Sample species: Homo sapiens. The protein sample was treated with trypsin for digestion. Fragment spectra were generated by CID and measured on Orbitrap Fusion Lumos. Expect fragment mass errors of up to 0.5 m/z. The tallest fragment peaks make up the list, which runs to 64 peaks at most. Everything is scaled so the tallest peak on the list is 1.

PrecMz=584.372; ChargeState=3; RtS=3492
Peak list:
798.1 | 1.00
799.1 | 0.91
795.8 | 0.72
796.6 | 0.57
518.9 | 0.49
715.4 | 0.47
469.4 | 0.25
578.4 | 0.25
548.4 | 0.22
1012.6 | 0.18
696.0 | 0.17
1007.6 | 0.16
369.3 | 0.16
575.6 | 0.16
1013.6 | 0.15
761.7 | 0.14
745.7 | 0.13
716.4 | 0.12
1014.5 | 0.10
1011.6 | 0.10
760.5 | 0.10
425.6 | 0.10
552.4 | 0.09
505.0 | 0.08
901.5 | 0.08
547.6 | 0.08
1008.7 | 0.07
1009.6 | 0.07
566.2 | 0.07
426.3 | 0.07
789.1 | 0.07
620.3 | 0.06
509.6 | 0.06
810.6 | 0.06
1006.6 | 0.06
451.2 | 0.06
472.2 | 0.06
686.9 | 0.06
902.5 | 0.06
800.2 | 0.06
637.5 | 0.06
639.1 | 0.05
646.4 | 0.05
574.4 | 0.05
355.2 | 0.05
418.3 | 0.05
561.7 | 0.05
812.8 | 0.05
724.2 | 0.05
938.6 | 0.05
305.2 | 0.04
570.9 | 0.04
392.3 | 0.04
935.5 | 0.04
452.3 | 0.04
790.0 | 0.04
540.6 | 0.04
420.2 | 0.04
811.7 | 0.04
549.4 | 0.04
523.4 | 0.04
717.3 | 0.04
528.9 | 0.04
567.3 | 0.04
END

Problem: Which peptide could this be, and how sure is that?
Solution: (tmtpro)-K(tmtpro)LSVPASVVSR
How sure: 0.99

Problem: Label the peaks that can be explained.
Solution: {"b4^2+": 518.9, "y7": 715.4, "b3^2+": 469.4, "p-18^3+": 578.4, "b8^2+": 696.0, "b1^2+": 369.3, "b9^2+": 745.7, "y7 isotope": 716.4, "y9": 901.5, "b10^2+": 789.1, "y9^2+": 451.2, "y9 isotope": 902.5, "b7^2+": 646.4}

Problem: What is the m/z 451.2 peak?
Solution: The signal at m/z 451.2 is annotated y9^2+: the last 9 residues (SVPASVVSR), charge 2+.